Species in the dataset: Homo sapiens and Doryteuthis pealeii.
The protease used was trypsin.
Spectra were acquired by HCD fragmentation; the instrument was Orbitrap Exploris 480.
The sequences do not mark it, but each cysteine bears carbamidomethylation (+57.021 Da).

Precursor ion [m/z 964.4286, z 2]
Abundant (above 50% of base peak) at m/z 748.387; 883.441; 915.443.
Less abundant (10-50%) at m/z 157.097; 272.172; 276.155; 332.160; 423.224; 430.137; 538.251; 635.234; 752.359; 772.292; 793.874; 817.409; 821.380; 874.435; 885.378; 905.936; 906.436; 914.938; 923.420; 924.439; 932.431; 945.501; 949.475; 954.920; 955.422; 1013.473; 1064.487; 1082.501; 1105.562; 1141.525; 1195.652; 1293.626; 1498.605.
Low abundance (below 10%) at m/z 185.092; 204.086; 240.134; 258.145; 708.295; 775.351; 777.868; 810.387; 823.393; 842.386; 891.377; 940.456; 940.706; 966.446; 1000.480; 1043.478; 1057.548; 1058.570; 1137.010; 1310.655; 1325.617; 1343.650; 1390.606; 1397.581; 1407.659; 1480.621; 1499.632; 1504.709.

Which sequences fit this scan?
{"SPM(ox)TSDHIKS(ph)PIDFEK": 0.99}

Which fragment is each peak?
915.443,prec-98^2+
748.387,y6
423.224,y3
932.431,prec-64^2+
955.422,prec-18^2+
817.409,y7-98
538.251,y4
885.378,b8
1013.473,b9
945.501,y8-98
821.380,b8-64
949.475,b9-64
772.292,b7
276.155,y2
1082.501,b10-98
635.234,b6
157.097,a2
1293.626,y10
1195.652,y10-98
258.145,y2-18
842.386,b15-98^2+
823.393,y14-98^2+
777.868,b14-98^2+
1043.478,y8
185.092,b2
891.377,b15^2+
708.295,b7-64
1407.659,b13-98
1390.606,b12